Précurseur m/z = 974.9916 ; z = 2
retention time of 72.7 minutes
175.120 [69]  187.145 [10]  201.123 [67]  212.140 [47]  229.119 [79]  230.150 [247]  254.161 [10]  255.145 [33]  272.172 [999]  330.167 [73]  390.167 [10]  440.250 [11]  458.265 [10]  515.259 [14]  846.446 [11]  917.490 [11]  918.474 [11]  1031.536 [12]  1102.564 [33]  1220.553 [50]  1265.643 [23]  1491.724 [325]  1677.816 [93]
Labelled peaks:
y1 +R: 175.12
y2 +P: 272.17
y5 +AGD: 515.26
y8 +FAL: 846.45
y9 +A: 917.49
y10 +N: 1031.54
y11 +A: 1102.56
y12 +Y: 1265.64
y14 +PE: 1491.72
b2 +DL: 229.12
b3 +T: 330.17
b4 +K: 458.27
b8: 918.47
b16: 1677.82
y2-18: 254.16
y2-17: 255.15
b4-18: 440.25
a2: 201.12
TK-18 internal: 212.14
TK internal: 230.15
PEY internal: 390.17
Peptide matches: {"DLTKPEYANAFALAGDPR": 0.99}
Elemental formula: C87H133N23O28
Cleavages seen: 11 of 17
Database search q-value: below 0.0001
Taxon: Paracoccus denitrificans
Measured neutral mass: 1947.969 Da
Residues the ladder does not order: D1-L2, P5-E6, F11-L13, A14-D16

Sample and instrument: Organism: Paracoccus denitrificans PD1222. Sample conditions: strain: PD1222; material: cells; time: mid-exponential phase; extract: SDS lysate, tryptic peptides (SP3). Peptides were generated by digestion with trypsin. These spectra were measured on Q Exactive.